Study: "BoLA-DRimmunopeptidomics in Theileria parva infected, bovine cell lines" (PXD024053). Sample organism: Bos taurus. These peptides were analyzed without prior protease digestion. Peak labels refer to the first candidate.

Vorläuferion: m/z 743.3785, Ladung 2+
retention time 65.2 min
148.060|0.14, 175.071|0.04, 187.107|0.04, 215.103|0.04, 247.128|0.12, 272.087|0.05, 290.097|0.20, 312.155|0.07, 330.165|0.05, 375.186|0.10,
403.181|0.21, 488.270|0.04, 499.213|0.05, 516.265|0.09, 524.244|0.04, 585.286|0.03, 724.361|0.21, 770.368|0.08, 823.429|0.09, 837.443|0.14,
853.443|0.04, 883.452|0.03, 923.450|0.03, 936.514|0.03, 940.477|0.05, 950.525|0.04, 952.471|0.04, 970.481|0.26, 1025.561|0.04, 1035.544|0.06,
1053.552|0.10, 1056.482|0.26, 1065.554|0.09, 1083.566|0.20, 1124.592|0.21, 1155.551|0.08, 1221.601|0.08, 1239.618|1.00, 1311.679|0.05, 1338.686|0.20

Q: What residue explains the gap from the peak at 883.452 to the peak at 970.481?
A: A difference of 87.029 is observed; it matches serine (S), residue mass 87.032.

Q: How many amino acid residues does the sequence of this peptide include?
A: 14 residues long.

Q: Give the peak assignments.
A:
m/z 148.060: y1 +E
m/z 247.128: y2 +V
m/z 770.368: y7
m/z 883.452: y8 +I
m/z 970.481: y9 +S
m/z 1083.566: y10 +I
m/z 1311.679: y12 +DL
m/z 175.071: b2 +SS
m/z 290.097: b3 +D
m/z 403.181: b4 +L
m/z 516.265: b5 +I
m/z 853.443: b8 +SIH
m/z 940.477: b9 +S
m/z 1053.552: b10 +L
m/z 1124.592: b11 +A
m/z 1239.618: b12 +D
m/z 1338.686: b13 +V
m/z 952.471: y9-H2O
m/z 1065.554: y10-H2O
m/z 272.087: b3-H2O
m/z 585.286: b6-H2O
m/z 1035.544: b10-H2O
m/z 1221.601: b12-H2O
m/z 375.186: a4
m/z 488.270: a5
m/z 1025.561: a10
m/z 187.107: int DV-CO
m/z 215.103: int DV

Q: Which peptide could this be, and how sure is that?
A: SSDLISIHSLADVE [very strong]
Looks chimeric with: ESLVSEEIVHDLD [z=2] - b3 330.165, y4 499.213, y9 1056.482, y10 1155.551